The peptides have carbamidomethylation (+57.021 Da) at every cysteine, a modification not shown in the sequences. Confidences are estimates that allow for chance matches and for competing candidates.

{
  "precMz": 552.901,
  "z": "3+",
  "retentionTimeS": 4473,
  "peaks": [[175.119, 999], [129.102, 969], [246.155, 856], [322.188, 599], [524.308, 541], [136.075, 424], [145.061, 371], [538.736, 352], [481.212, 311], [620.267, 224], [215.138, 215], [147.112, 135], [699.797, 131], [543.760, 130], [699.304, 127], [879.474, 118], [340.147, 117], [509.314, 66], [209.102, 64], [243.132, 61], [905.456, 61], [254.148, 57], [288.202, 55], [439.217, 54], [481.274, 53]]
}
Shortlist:
#1 SGDGTYN[Deamidated]EWERDAR | 0.80
Peak labels:
136.075	immonium Y
145.061	b2+
175.119	y1+
246.155	y2+
538.736	y8++
620.267	y9++
699.304	y11++

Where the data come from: Taxonomy: Pseudomonas putida KT2440. Experimental condition: strain: PaW85 (KT2440 isogenic); material: whole cells; genotype: rluA deletion; medium: M9 glucose + casamino acids; time: mid-log phase. The proteins had been digested by trypsin. The data come from LTQ Orbitrap XL.